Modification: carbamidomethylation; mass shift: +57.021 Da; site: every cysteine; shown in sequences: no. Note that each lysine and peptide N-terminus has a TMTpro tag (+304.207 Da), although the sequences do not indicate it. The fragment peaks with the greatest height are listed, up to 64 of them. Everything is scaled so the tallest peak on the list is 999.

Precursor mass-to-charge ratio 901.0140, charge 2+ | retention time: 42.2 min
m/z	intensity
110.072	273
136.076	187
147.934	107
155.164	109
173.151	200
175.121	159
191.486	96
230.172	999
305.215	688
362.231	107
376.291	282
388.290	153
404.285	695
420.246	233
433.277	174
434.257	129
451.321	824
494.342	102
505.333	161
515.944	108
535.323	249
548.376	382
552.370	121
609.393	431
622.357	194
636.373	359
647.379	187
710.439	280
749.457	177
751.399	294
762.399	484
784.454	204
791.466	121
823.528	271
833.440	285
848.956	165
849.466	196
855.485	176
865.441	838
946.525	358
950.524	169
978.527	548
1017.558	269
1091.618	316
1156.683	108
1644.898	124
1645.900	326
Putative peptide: GAVDDAIAFGEK 0.90
Elemental formula: C68[13C]14H131N15[15N]4O25
Calculated monoisotopic mass: 1799.9915 Da
Precursor mass error: +12.2 ppm
Backbone bonds with an ion: 8 of 11
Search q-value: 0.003
From protein: Inactive tyrosine-protein kinase PEAK1 (Peak1, Q69Z38)
Organism: Mus musculus
Stretches of unproven order: V3-D4, F9-E11
Explained peaks: 451.321 is y_1; 784.454 is y_4; 855.485 is y_5; 362.231 is b_1; 433.277 is b_2; 647.379 is b_4; 762.399 is b_5; 833.440 is b_6; 946.525 is b_7; 1017.558 is b_8; 305.215 is cleaved tag

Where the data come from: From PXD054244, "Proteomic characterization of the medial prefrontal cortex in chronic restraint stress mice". Species of origin: Mus musculus. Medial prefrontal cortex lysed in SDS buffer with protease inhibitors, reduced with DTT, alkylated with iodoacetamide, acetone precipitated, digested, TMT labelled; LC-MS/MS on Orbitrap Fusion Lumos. Sample conditions: material: medial prefrontal cortex. Digestion enzyme: trypsin. Acquired on Orbitrap Fusion Lumos.